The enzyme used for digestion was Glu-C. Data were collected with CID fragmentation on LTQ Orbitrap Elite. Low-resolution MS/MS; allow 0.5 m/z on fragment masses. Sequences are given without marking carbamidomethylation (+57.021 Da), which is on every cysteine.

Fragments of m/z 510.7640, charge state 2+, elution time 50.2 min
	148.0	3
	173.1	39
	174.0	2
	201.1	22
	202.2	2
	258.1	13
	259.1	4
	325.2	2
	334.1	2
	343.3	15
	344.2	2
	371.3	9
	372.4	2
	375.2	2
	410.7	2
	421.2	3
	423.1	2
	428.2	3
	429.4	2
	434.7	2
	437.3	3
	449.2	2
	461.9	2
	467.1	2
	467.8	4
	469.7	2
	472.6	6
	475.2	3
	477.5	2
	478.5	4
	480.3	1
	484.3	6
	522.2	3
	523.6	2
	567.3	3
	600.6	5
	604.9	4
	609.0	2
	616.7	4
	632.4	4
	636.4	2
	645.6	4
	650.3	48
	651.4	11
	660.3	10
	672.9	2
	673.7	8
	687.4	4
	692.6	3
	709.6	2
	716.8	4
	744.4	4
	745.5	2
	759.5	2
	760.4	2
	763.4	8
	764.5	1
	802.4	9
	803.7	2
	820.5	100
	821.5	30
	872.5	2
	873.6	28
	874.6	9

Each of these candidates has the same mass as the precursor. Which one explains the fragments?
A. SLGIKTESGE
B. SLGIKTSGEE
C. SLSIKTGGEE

Candidate B, SLGIKTSGEE.

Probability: 0.99
Peak labels:
148.0	y1
421.2	y4
522.2	y5
650.3	y6
763.4	y7
820.5	y8
410.7	y8^2+
201.1	b2
258.1	b3
371.3	b4
687.4	b7
744.4	b8
873.6	b9
632.4	y6-H2O
802.4	y8-H2O
173.1	a2
343.3	a4
372.4	b4 isotope
651.4	y6 isotope
745.5	b8 isotope
764.5	y7 isotope
821.5	y8 isotope
874.6	b9 isotope